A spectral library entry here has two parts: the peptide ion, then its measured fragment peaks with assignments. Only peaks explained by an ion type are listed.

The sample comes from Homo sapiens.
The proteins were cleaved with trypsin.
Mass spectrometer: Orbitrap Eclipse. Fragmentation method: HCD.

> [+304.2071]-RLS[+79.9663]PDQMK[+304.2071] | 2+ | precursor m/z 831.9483
305.2137 (8) intact tag
451.3193 (5) y1
461.3150 (8) b1
546.4040 (3) a2
574.3989 (2) b2
582.3592 (3) y2
643.4200 (27) b3-H3PO4
692.4072 (2) y3-H2O
693.3917 (3) y3-NH3
710.4178 (7) y3
782.9567 (100) precursor-H3PO4²⁺
822.9374 (2) precursor-H2O²⁺
855.4983 (13) b5-H3PO4
922.4963 (12) y5
953.4745 (4) b5
983.5571 (2) b6-H3PO4
1114.5951 (2) b7-H3PO4
Match probability: 99%